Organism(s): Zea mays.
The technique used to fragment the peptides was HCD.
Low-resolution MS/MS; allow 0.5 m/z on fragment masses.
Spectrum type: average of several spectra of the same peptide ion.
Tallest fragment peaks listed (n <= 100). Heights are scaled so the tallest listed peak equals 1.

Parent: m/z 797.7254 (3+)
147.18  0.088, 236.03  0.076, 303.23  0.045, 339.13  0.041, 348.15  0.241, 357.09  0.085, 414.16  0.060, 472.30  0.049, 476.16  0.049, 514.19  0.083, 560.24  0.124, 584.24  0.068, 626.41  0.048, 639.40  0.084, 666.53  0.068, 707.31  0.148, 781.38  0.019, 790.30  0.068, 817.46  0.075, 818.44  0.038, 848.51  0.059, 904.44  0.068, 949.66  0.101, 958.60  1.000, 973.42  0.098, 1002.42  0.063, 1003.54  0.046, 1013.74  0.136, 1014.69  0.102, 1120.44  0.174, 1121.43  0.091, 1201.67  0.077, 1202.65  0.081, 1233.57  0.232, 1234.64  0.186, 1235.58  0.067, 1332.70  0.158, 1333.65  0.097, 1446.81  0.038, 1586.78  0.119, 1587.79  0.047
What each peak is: y1 147.18, y6 560.24, y7 707.31, y9 973.42, y10 1120.44, y11 1233.57, y12 1332.70, y18++ 958.60, y18+++ 639.40, b3 348.15, b4 476.16, y18-H2O++ 949.66, y19-H2O++ 1013.74, y10 13C 1121.43, y11 13C 1234.64, y12 13C 1333.65
Peptide matches:
1. SFLQPGSNDLVLFEHFGGDPSK (prob. 90%)
Modified residues: none
Backbone bonds with an ion: 9 of 21
Residues whose order the peaks leave open: S1-L3, P5-L10, E14-H15, G17-S21